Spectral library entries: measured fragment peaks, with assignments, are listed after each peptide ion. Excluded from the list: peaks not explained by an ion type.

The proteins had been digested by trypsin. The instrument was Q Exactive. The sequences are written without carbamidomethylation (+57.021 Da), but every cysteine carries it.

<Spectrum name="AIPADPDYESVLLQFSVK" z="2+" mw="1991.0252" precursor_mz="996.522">
<m_z>120.0805 129.1028 130.0870 136.0763 147.1132 157.1342 185.1301 246.1799 284.1251 300.1919 333.2159 376.1501 480.2815 496.2033 505.1928 608.3391 721.4191 834.5051 1524.7756</m_z>
<int>99 101 27 97 85 133 28 27 999 28 50 124 71 65 182 82 77 172 142</int>
<label>"imm(F)" "y_1-H2O" "y_1-NH3" "imm(Y)" "y_1" "a_2" "b_2" "y_2" "internal-PAD" "internal-SVL" "y_3" "internal-PDY" "y_4" "internal-PADPD" "internal-PDYE" "y_5" "y_6" "y_7" "y_13"</label>
</Spectrum>
Assignment confidence: 99%

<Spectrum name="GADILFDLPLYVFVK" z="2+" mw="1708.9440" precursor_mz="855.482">
<m_z>101.0707 120.0810 129.0661 129.1021 130.0864 147.1130 183.1490 199.1801 201.1237 211.1439 227.1756 228.1724 229.1178 233.1645 244.0929 246.1810 247.1432 261.1585 263.1009 263.1378 300.1560 329.1831 357.1758 374.2064 376.1863 393.2494 442.2670 470.2585 473.2783 492.3161 620.3439 655.3849 865.5138 1240.6902</m_z>
<int>174 188 375 61 57 229 167 82 389 326 75 42 99 48 999 61 51 54 39 56 67 328 390 435 289 202 111 43 136 180 175 52 284 77</int>
<label>"a_2" "imm(F)" "b_2" "y_1-H2O" "y_1-NH3" "y_1" "internal-LP-CO" "internal-IL-CO" "internal-DI-CO" "internal-LP" "internal-IL" "y_2-H2O" "internal-DI" "internal-LF-CO" "b_3" "y_2" "internal-VF" "internal-LF" "internal-FD" "internal-YV" "internal-ADI" "a_4" "b_4" "internal-PLY" "internal-LFD" "y_3" "a_5" "b_5" "internal-PLYV" "y_4" "internal-PLYVF" "y_5" "y_7" "y_10"</label>
</Spectrum>
Assignment confidence: 99%

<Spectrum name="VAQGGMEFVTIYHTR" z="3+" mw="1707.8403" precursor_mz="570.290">
<m_z>101.0696 102.0557 104.0538 110.0721 120.0815 136.0761 143.1184 158.0932 161.0748 171.1132 173.1290 175.1194 186.0872 187.1449 189.0701 200.1041 201.1238 215.1396 233.0966 246.0919 261.0911 276.1676 301.1302 318.1115 375.1348 396.2012 413.2265 559.2695 576.2896 689.3787 772.4081 790.4227 889.4937 1036.5518 1410.6813</m_z>
<int>290 112 295 312 398 331 408 82 45 229 50 221 32 125 40 96 77 58 38 61 99 98 103 37 50 62 227 40 612 298 41 999 446 359 30</int>
<label>"imm(Q)" "imm(E)" "imm(M)" "imm(H)" "imm(F)" "imm(Y)" "a_2" "y_1-NH3" "internal-GM-CO" "b_2" "internal-VT-CO" "y_1" "internal-QG" "internal-TI-CO" "internal-GM" "internal-AQ" "internal-VT" "internal-TI" "internal-ME-CO" "internal-GGM" "internal-ME" "y_2" "internal-YH" "internal-GME" "internal-GGME" "y_3-NH3" "y_3" "y_4-NH3" "y_4" "y_5" "y_6-H2O" "y_6" "y_7" "y_8" "y_12"</label>
</Spectrum>
Assignment confidence: 99%

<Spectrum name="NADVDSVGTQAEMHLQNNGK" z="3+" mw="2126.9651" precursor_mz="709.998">
<m_z>101.0708 110.0720 129.1028 130.0867 141.0664 147.1131 158.0929 159.0770 169.0612 186.0878 187.0717 187.1079 203.0667 204.1356 215.1032 283.1047 284.0879 301.1159 301.1491 318.1776 330.1295 398.1514 415.1924 417.1620 432.2214 543.2548 560.2780 626.7898 673.3636 793.3894 810.4211 941.4621 1053.4685 1070.5018 1124.5125 1141.5450 1252.5697 1410.6556</m_z>
<int>72 148 178 71 384 100 687 91 380 999 53 369 136 131 183 49 117 374 40 82 58 32 72 60 147 151 131 54 199 56 173 125 34 129 119 186 66 41</int>
<label>"imm(Q)" "imm(H)" "y_1-H2O" "y_1-NH3" "internal-GT-H2O" "y_1" "a_2" "internal-GT" "b_2-NH3" "b_2" "internal-AD" "y_2-NH3" "internal-DS" "y_2" "internal-DV" "b_3-H2O" "b_3-NH3" "b_3" "y_3-NH3" "y_3" "internal-DVD" "internal-EMH" "y_4-NH3" "internal-DVDS" "y_4" "y_5-NH3" "y_5" "y_11-NH3 2+" "y_6" "y_7-NH3" "y_7" "y_8" "y_9-NH3" "y_9" "y_10-NH3" "y_10" "y_11-NH3" "y_13-NH3"</label>
</Spectrum>
Assignment confidence: 99%